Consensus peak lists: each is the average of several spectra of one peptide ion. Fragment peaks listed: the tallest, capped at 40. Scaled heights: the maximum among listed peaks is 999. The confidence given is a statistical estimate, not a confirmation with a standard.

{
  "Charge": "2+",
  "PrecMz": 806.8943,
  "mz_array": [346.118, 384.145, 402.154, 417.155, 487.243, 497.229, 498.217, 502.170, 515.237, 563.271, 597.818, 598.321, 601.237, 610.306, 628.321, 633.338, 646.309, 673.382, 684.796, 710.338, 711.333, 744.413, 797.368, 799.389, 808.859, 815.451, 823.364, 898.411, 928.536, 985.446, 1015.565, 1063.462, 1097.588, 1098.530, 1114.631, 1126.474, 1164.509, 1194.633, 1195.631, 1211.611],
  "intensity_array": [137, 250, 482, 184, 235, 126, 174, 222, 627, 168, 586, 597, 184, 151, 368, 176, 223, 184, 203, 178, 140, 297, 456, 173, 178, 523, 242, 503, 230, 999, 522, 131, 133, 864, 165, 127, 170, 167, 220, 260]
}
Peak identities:
mz,ion
563.271,y5
710.338,y6
797.368,y7
898.411,y8
985.446,y9
1098.530,y10
1211.611,y11
402.154,b4
515.237,b5
628.321,b6
384.145,b4-H2O
497.229,b5-H2O
498.217,b5-NH3
610.306,b6-H2O
487.243,a5
711.333,y6 M+1
Top candidate: DGTQILSTSFDTTAR (confident)
Monoisotopic mass: 1611.7740 Da | Matched intensity: 50% | Stretches of unproven order: D1-Q4, D11-R15

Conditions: Source organism: Zea mays. The fragmentation method was CID.